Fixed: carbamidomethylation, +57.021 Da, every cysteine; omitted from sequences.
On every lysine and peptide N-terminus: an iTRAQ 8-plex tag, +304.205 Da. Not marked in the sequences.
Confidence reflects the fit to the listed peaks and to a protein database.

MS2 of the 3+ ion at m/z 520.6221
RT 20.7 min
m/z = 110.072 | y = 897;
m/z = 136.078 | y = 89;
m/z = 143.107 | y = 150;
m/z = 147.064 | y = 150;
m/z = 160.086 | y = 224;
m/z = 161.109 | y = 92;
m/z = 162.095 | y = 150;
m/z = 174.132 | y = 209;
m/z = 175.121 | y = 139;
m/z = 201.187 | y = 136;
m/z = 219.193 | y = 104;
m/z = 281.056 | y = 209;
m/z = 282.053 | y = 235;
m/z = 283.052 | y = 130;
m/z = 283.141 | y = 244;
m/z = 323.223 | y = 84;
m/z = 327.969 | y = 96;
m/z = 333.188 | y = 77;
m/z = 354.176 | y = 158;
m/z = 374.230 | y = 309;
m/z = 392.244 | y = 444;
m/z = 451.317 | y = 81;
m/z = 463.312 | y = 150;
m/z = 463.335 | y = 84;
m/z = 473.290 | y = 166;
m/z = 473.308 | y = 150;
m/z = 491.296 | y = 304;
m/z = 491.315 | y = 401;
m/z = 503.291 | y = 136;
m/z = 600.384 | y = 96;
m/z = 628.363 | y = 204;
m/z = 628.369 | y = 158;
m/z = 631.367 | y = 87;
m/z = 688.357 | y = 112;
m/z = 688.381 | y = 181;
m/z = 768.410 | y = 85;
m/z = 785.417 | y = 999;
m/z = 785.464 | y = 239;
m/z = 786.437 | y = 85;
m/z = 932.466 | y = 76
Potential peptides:
#1 SVHFPGQAVGTR - 0.99
Theoretical neutral mass: 1558.8523 Da; Intensity explained: 53%; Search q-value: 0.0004; Taxon: Felis catus; Observed mass: 1558.844 Da
Matched peaks: 785.417 y8 | 110.072 immonium H | 392.244 b1 | 491.315 b2 | 283.141 PGQ internal | 688.381 y7 | 628.369 b3 | 354.176 PGQA internal | 473.308 b2-H2O | 463.312 a2 | 175.121 y1 | 503.291 y5 | 600.384 a3 | 768.410 y8-NH3 | 333.188 y3

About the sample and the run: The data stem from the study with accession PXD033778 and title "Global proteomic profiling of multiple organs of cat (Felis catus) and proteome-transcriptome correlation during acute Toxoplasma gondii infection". Origin (species): Felis catus. Enzyme: trypsin. MS/MS acquired on TripleTOF 5600.